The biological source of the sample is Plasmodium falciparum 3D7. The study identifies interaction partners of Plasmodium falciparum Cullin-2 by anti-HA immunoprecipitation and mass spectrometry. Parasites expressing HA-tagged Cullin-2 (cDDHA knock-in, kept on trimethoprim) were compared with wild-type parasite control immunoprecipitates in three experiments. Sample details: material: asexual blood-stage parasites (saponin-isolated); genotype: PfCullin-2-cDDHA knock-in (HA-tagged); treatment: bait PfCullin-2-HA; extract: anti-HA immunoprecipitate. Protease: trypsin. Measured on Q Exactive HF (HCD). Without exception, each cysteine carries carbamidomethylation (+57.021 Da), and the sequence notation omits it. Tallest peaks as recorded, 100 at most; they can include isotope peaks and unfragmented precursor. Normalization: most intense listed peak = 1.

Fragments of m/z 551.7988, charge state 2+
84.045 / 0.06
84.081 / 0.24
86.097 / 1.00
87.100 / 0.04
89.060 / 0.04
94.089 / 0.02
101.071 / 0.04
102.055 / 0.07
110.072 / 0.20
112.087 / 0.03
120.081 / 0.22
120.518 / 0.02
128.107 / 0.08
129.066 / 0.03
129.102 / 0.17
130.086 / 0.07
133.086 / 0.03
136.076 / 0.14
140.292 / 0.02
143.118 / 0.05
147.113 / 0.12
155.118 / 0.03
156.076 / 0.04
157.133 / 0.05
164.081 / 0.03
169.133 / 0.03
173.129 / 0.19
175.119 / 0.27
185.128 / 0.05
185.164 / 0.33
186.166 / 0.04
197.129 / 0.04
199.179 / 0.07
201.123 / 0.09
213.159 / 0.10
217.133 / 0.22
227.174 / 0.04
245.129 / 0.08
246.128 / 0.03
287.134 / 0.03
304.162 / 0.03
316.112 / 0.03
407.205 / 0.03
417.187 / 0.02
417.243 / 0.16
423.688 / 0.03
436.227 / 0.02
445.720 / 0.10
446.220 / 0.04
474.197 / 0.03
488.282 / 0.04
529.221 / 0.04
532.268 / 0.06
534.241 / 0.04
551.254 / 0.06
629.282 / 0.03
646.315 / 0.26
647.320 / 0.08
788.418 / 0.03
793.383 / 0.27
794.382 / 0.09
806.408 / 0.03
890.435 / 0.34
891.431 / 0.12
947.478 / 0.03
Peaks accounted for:
84.045: immonium E-H2O
86.097: immonium L/I
87.100: immonium L/I isotope
102.055: immonium E
112.087: immonium R-NH3
120.081: immonium F
169.133: int. VP-CO
175.119: y1
185.164: a2
186.166: a2 isotope
197.129: int. VP
213.159: b2
217.133: int. PF-CO
245.129: int. PF
287.134: y2-NH3
304.162: y2
417.243: y3
445.720: y7^2
446.220: y7^2 isotope
474.197: int. PFND
532.268: y4
629.282: y5-NH3
646.315: y5
647.320: y5 isotope
793.383: y6
794.382: y6 isotope
890.435: y7
891.431: y7 isotope
Candidates:
  IVPFNDIER (almost certain)
Mods: none
Formula: C50H79N13O15
Monoisotopic mass: 1101.5819 Da
Cleavages seen: 7 of 8
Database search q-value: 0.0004
Cleavage: one end was not made by the enzyme
Stretches of unproven order: I1-V2